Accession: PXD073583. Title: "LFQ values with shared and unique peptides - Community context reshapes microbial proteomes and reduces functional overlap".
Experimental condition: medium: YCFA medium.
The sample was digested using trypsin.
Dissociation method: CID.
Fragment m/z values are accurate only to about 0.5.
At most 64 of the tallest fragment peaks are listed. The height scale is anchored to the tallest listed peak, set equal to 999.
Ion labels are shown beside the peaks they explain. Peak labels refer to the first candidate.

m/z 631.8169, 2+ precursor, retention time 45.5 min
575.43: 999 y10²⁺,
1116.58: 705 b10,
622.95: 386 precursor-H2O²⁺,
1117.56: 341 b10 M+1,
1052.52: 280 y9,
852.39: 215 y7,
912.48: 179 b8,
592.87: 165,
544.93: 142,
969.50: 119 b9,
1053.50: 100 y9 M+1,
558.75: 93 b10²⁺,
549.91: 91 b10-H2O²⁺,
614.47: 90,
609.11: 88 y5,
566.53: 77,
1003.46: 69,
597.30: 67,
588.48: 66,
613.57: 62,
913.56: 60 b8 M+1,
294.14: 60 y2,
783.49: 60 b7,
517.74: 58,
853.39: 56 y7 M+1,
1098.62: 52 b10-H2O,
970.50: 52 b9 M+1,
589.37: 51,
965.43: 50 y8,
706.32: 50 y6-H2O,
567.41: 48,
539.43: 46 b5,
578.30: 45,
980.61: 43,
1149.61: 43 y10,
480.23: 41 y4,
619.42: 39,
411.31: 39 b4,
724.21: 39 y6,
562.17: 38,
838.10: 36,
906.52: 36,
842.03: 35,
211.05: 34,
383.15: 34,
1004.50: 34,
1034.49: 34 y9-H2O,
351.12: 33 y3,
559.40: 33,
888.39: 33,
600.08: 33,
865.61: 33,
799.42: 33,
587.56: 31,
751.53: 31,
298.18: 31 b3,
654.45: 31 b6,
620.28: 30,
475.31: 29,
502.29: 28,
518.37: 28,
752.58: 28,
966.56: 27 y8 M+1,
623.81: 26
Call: LPSIKDEEGFQ (prob. 99%)
Formula: C56H87N13O20
Bond coverage: 10 of 10
Protein: Maltose/maltodextrin transport system permease protein (SAMN02745229_03143, A0A1M6BE42)
Residues: 449-459
Protein's organism: Butyrivibrio fibrisolvens
Precursor neutral mass: 1261.619 Da
Order not shown by the fragments: none